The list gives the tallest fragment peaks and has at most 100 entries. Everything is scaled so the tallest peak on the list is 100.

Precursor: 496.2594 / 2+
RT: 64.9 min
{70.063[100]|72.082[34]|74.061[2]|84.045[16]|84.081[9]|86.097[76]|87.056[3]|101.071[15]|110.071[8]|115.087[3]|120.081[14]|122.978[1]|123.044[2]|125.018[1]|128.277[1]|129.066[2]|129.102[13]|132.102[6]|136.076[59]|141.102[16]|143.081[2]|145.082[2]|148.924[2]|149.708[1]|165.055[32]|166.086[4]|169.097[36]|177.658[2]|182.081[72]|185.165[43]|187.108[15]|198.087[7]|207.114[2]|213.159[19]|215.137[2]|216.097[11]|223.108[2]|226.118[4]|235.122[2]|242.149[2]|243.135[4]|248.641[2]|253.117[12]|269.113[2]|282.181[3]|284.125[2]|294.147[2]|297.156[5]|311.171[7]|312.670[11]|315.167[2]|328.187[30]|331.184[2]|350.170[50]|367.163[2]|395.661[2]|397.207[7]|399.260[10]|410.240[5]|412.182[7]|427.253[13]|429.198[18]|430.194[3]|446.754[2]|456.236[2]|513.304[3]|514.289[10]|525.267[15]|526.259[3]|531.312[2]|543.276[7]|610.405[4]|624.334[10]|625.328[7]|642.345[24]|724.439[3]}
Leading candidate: LVDVSQPAY, confident
Molecular formula: C45H70N10O15
Calculated mass: 990.5022 Da
Mass error: +2.1 ppm
Protein: RecQ-mediated genome instability protein 1 (RMI1, Q9H9A7)
Protein's organism: Homo sapiens
Order not shown by the fragments: L1-V2
Peak annotations: imm P at 70.063; imm V at 72.082; imm Q-NH3 at 84.045; imm L/I at 86.097; imm Q at 101.071; imm Y at 136.076; internal-PA-CO at 141.102; internal-PA at 169.097; y1 at 182.081; a2 at 185.165; internal-VS at 187.108; internal-SQ-H2O at 198.087; b2 at 213.159; internal-SQ at 216.097; internal-QP at 226.118; y2 at 253.117; internal-QPA at 297.156; internal-VSQ at 315.167; b3 at 328.187; y3 at 350.170; a4 at 399.260; b4 at 427.253; internal-DVSQ at 430.194; b5 at 514.289; b6-H2O at 624.334; b6 at 642.345

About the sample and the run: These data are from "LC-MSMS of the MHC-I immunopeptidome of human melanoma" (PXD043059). The origin of the sample is Homo sapiens. Sample conditions: extract: MHC class I immunoprecipitated peptides. These peptides were analyzed without prior protease digestion. Instrument used: orbitrap.